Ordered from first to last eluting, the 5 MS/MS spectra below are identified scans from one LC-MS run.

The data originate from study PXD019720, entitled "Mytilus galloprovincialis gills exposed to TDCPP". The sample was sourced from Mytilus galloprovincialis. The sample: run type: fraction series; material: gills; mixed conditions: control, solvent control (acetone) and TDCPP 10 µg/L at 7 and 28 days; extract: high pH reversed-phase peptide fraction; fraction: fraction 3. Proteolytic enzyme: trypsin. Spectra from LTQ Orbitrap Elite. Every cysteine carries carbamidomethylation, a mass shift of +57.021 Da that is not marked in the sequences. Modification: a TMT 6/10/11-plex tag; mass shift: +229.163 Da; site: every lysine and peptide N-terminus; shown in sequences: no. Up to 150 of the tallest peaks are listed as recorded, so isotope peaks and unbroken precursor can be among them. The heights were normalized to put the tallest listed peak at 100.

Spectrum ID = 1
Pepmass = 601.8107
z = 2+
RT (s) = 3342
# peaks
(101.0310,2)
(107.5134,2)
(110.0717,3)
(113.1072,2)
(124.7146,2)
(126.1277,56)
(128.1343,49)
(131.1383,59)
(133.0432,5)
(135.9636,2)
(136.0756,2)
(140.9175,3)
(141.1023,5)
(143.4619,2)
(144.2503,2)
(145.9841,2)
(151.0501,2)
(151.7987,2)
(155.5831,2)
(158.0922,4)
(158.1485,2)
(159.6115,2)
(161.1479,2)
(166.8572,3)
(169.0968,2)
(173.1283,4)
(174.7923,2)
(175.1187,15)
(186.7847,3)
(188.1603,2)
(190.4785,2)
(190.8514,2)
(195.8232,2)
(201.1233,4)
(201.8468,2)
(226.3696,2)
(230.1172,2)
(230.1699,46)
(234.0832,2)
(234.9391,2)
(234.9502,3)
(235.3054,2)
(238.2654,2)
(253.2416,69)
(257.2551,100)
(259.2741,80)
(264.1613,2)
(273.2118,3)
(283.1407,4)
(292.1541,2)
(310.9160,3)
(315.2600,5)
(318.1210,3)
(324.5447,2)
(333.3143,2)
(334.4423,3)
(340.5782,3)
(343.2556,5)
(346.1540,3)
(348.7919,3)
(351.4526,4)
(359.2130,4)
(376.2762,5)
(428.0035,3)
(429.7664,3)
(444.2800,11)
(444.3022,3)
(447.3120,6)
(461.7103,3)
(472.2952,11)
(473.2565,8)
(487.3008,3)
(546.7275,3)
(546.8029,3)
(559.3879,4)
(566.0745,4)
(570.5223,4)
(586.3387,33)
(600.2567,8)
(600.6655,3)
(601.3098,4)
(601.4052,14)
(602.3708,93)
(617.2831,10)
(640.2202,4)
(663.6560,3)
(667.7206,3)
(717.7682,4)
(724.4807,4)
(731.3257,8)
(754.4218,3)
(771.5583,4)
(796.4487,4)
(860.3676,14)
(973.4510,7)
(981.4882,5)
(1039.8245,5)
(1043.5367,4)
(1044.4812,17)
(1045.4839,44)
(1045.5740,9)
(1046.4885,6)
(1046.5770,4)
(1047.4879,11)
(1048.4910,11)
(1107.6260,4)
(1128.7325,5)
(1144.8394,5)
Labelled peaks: y1+ = 175.1187, y5+ = 617.2831, y6+ = 731.3257, y7+ = 860.3676, b1+ = 343.2556, b2+ = 472.2952, b3+ = 586.3387, b5+ = 754.4218, y1-NH3+ = 158.0922, y2-NH3+ = 318.1210, a1+ = 315.2600, a2+ = 444.3022, imm(C(cam)) = 133.0432, tag ion = 230.1699, reporter = 126.1277, reporter = 128.1343, reporter = 131.1383
Proposed peptide: IENPANCR
Est. probability: 0.98
Monoisotopic mass: 1201.6076 Da; Backbone bonds with an ion: 5 of 7

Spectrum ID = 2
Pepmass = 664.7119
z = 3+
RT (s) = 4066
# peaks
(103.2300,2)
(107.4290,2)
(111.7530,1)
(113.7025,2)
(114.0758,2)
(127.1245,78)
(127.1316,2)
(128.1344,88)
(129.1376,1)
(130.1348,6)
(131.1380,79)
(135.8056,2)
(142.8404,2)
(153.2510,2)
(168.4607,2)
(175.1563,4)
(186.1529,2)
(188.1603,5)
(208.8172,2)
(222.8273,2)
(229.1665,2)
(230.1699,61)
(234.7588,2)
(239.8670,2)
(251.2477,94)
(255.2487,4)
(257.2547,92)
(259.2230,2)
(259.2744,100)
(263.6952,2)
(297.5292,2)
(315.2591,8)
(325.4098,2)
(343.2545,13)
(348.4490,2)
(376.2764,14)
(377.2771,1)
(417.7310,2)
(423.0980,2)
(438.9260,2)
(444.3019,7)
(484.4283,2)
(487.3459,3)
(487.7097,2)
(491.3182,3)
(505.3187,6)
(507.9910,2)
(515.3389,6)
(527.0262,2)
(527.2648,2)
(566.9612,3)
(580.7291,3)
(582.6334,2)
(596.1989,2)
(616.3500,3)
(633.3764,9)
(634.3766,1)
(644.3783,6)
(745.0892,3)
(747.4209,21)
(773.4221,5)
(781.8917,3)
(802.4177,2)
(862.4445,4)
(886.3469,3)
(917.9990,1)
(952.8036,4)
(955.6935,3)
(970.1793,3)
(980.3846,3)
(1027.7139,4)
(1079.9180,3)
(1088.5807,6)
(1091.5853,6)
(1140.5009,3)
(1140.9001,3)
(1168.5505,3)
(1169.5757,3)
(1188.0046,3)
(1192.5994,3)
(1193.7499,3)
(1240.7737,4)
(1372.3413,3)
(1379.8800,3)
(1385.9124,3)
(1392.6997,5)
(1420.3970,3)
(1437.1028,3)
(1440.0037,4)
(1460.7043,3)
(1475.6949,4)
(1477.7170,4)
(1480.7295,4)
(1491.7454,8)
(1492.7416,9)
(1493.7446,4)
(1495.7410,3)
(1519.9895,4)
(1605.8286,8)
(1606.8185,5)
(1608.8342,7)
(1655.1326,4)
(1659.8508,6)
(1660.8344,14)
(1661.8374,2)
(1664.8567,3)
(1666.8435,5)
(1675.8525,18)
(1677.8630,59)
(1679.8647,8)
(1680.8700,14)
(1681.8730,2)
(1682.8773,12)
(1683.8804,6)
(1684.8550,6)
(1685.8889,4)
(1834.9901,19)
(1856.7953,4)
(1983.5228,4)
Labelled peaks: y1+ = 376.2764, y2+ = 505.3187, y3+ = 633.3764, y4+ = 747.4209, y5+ = 862.4445, b1+ = 343.2545, b2+ = 444.3019, b3+ = 515.3389, b4+ = 644.3783, b5+ = 773.4221, y3-NH3+ = 616.3500, a1+ = 315.2591, a3+ = 487.3459, tag ion = 230.1699, reporter = 127.1245, reporter = 127.1316, reporter = 128.1344, reporter = 129.1376, reporter = 130.1348, reporter = 131.1380, y1+ 13C = 377.2771, y3+ 13C = 634.3766
Proposed peptide: LTAEEKDNQEK
Est. probability: 0.90
Monoisotopic mass: 1991.1144 Da; Backbone bonds with an ion: 10 of 10

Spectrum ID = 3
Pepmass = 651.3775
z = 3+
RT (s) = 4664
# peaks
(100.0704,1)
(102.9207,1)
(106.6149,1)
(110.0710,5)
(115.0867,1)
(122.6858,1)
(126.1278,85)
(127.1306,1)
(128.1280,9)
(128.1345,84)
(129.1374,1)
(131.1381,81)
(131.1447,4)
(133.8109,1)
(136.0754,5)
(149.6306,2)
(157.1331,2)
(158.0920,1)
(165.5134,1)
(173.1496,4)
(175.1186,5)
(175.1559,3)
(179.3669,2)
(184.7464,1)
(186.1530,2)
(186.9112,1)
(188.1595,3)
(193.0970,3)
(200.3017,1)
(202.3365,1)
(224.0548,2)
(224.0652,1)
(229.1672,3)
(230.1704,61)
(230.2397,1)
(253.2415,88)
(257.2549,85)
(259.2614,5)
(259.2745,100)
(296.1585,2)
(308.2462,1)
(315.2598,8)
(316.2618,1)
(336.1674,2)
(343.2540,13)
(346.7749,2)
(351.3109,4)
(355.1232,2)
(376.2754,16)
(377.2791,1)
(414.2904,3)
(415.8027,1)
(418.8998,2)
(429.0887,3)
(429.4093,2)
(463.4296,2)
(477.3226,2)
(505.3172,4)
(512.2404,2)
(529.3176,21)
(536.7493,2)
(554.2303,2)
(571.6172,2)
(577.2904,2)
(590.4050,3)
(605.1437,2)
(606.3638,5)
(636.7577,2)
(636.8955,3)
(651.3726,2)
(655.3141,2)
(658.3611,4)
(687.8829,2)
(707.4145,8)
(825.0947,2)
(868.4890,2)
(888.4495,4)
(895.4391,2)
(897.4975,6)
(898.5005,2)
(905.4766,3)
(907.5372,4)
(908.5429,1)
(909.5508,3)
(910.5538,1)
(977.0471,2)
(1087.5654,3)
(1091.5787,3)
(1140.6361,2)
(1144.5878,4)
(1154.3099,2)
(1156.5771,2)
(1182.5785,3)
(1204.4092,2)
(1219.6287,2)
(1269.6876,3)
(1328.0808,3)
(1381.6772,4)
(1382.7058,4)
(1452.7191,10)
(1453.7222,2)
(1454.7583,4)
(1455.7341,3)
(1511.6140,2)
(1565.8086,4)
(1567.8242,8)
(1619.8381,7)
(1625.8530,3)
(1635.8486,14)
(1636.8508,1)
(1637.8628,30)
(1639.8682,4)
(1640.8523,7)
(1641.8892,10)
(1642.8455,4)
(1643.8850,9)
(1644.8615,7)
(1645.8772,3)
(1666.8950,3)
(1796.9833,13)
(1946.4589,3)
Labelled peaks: y1+ = 376.2754, y2+ = 505.3172, y3+ = 606.3638, y4+ = 707.4145, b1+ = 343.2540, b2+ = 414.2904, b3+ = 529.3176, b4+ = 658.3611, b6+ = 888.4495, a1+ = 315.2598, p+++ = 651.3726, tag ion = 230.1704, reporter = 126.1278, reporter = 127.1306, reporter = 128.1280, reporter = 128.1345, reporter = 129.1374, reporter = 131.1381, reporter = 131.1447, a1+ 13C = 316.2618, y1+ 13C = 377.2791
Proposed peptide: LADETEKTTEK
Est. probability: 0.90
Monoisotopic mass: 1951.1082 Da; Backbone bonds with an ion: 9 of 10

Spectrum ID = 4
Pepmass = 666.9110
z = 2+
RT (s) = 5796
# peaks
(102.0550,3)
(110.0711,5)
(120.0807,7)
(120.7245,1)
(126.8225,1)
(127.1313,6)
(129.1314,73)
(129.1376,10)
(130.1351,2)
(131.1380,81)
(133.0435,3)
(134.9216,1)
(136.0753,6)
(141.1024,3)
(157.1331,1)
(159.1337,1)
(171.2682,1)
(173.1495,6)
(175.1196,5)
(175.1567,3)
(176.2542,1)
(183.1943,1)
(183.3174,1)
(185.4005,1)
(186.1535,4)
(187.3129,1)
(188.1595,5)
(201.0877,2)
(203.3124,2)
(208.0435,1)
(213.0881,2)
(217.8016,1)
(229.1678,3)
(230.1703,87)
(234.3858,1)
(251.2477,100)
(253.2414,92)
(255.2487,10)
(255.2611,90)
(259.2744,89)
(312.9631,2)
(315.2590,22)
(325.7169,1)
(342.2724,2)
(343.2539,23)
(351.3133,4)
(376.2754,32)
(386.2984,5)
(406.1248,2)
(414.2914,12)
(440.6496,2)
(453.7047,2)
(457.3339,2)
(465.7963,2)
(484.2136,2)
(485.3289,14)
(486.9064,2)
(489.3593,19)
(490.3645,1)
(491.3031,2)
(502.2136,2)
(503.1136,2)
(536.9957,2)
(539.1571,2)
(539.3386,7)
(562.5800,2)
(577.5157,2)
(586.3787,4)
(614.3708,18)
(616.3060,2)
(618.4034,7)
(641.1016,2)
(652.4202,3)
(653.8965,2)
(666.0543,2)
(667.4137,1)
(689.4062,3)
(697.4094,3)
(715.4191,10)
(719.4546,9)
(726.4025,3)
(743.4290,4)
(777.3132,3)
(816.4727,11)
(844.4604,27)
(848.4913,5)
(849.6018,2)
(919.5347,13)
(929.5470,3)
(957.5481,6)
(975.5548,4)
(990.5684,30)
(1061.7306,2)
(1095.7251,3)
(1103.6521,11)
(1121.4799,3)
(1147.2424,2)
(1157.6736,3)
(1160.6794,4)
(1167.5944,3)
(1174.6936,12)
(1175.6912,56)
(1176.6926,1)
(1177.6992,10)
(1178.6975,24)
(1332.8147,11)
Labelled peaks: y1+ = 376.2754, y2+ = 489.3593, y3+ = 618.4034, y4+ = 719.4546, y5+ = 848.4913, y6+ = 919.5347, y7+ = 990.5684, b1+ = 343.2539, b2+ = 414.2914, b3+ = 485.3289, b4+ = 614.3708, b5+ = 715.4191, b6+ = 844.4604, b7+ = 957.5481, b5-H2O+ = 697.4094, a1+ = 315.2590, a2+ = 386.2984, a3+ = 457.3339, a4+ = 586.3787, a7+ = 929.5470, p+ = 1332.8147, imm(E) = 102.0550, tag ion = 230.1703, reporter = 127.1313, reporter = 129.1314, reporter = 129.1376, reporter = 130.1351, reporter = 131.1380, y2+ 13C = 490.3645
Proposed peptide: IAAETEIK
Est. probability: 0.99
Monoisotopic mass: 1331.8066 Da; Backbone bonds with an ion: 7 of 7

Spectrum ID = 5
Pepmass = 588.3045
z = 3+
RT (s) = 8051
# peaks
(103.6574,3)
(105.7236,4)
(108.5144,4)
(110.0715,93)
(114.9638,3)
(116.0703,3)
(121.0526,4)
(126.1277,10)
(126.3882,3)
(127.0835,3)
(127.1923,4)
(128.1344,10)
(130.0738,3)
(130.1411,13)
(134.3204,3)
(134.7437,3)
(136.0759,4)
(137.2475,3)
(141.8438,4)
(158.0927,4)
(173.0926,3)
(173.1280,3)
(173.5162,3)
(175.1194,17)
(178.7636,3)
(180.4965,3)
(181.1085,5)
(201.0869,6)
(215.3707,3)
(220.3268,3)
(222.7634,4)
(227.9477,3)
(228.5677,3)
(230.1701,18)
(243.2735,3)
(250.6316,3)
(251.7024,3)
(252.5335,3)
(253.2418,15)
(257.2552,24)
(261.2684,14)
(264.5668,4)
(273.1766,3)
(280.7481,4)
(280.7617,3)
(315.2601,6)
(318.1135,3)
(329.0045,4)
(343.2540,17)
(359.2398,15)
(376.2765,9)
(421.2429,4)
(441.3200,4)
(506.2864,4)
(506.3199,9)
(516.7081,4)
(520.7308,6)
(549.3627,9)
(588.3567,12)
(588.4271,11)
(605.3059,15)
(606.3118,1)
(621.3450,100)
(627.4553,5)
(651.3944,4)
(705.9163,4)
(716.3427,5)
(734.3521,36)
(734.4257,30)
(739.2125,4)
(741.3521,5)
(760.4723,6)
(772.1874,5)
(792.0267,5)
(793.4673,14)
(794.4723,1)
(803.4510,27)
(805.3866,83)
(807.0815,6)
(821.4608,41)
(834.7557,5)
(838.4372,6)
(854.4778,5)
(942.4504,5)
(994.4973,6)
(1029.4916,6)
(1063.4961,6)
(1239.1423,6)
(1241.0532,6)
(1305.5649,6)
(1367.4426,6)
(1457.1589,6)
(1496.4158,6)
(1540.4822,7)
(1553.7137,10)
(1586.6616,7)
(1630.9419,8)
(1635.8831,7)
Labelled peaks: y1+ = 175.1194, y3+ = 359.2398, y5+ = 605.3059, y6+ = 734.3521, y7+ = 805.3866, y8+ = 942.4504, y9+ = 1029.4916, b1+ = 343.2540, b2+ = 506.3199, b3+ = 621.3450, b4+ = 734.4257, b5+ = 821.4608, y1-NH3+ = 158.0927, y6-H2O+ = 716.3427, b5-H2O+ = 803.4510, a1+ = 315.2601, a5+ = 793.4673, int(AE-CO) = 173.0926, int(AE) = 201.0869, int(MDA) = 318.1135, imm(H) = 110.0715, imm(Y) = 136.0759, tag ion = 230.1701, reporter = 126.1277, reporter = 128.1344, reporter = 130.1411, y5+ 13C = 606.3118, a5+ 13C = 794.4723
Proposed peptide: LYDLSHAEMDAIR
Est. probability: 0.99
Monoisotopic mass: 1761.8923 Da; Backbone bonds with an ion: 10 of 12